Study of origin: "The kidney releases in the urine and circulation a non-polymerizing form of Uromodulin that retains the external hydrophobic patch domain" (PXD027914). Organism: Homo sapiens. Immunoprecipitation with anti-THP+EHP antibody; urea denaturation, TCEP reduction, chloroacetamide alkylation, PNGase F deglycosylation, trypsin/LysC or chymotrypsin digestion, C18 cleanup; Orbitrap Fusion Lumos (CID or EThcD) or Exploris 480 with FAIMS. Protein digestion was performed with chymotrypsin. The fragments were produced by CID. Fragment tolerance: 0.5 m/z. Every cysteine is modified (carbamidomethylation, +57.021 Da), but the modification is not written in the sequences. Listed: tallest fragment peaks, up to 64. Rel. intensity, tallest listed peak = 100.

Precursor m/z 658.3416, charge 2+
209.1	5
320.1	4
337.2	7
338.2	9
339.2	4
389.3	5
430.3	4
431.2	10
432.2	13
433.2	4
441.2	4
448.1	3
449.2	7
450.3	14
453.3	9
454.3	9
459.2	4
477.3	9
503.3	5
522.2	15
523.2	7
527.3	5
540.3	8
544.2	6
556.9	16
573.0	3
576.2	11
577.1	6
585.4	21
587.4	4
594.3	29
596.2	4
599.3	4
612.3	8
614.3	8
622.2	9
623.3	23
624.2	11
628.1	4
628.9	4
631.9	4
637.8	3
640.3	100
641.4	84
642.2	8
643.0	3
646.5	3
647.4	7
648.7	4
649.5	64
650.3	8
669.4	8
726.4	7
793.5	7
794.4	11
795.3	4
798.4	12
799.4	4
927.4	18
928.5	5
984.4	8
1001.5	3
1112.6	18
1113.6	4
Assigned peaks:
389.3 → y4
647.4 → y6 +EE
441.2 → b3 +RFH
540.3 → b4 +V
669.4 → b5 +E
798.4 → b6 +E
927.4 → b7 +E
984.4 → b8 +G
1112.6 → b9 +K
556.9 → b9^2
585.4 → b10^2 +G
522.2 → b4-18
649.5 → precursor-18^2
799.4 → b6 13C
928.5 → b7 13C
1113.6 → b9 13C
Candidate peptides:
1. RFHVEEEGKGK, probability 0.99
Chemical formula: C57H90N18O18; Theoretical neutral mass: 1314.6680 Da; Error: +0.5 ppm; Backbone bonds with an ion: 8 of 10; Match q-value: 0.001; From protein: Phosphoglycerate kinase 1 (PGK1, P00558); Species: Homo sapiens; Neutral mass: 1314.669 Da; Termini: one end was not made by the enzyme